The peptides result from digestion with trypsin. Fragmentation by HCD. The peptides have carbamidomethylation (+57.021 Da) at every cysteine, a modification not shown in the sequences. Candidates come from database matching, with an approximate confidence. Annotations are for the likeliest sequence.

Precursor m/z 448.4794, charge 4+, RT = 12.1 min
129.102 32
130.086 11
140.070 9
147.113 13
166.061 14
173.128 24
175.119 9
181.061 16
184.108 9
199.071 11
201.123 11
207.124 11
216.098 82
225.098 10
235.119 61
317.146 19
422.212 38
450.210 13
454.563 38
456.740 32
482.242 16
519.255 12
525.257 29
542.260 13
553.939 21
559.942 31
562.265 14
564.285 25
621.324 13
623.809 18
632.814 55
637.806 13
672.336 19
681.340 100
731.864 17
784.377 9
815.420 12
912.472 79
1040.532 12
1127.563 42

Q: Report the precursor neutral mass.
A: The value is 1789.888 Da, the product of (m/z − 1.00728) and 4.

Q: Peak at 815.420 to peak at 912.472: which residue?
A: The step is 97.052; proline (P) has residue mass 97.053 and matches it.

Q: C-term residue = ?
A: Lysine, K.

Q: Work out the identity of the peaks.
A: 147.113: y_1; 562.265: y_5; 815.420: y_7; 912.472: y_8; 456.740: y_8^2; 1040.532: y_9; 1127.563: y_10; 564.285: y_10^2; 632.814: y_11^2; 422.212: y_11^3; 681.340: y_12^2; 454.563: y_12^3; 731.864: y_13^2; 559.942: y_15^3; 201.123: b_2; 129.102: y_1-18; 130.086: y_1-17; 623.809: y_11-18^2; 672.336: y_12-18^2; 173.128: a_2; 207.124: PH-28 internal; 216.098: SQ internal; 225.098: HS internal; 235.119: PH internal; 317.146: SQT internal; 450.210: PHSQ internal

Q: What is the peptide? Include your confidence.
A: LSQTPHSQPPRPGTCK
ID confidence: 0.99

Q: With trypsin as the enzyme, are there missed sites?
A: There are none.

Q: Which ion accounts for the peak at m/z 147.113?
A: m/z: 147.113 | Ion: y_1 | Description: the last residue (K), charge 1+

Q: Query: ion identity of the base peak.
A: At m/z 681.340: y_12^2, corresponding to the last 12 residues (PHSQPPRPGTCK), charge 2+.

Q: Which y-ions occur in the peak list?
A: y1, y5, y7, y8, y9, y10, y11, y12, y13 and y15.